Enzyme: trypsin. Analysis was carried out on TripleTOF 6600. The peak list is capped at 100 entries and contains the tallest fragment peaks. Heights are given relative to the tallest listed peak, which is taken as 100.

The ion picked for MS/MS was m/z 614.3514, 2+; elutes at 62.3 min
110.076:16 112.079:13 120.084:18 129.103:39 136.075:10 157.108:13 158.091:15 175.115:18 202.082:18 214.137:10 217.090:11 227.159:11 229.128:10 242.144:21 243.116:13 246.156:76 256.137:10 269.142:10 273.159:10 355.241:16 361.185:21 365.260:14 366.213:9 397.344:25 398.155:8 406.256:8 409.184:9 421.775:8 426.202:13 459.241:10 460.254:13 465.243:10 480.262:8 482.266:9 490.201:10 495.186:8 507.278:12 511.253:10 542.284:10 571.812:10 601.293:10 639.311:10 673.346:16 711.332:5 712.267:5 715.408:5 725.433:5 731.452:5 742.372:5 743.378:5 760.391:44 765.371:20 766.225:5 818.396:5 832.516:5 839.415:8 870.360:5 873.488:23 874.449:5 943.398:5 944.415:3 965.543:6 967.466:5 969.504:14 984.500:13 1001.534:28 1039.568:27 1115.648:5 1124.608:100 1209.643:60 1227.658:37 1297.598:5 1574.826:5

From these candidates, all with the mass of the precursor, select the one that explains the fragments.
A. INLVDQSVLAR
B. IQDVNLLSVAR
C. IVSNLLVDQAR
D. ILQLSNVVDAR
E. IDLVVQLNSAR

It is D, ILQLSNVVDAR. Per candidate, the matched b and y ions number 1 for A, 1 for B, 1 for C, 7 for D and 1 for E.

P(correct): 90%
What each peak is:
  157.108 y1-H2O
  158.091 y1-NH3
  229.128 y2-NH3
  246.156 y2
  355.241 b3
  361.185 y3
  460.254 y4
  542.284 y5-NH3
  742.372 y7-H2O
  743.378 y7-NH3
  760.391 y7
  873.488 y8
  965.543 b9-NH3
  984.500 y9-NH3
  1001.534 y9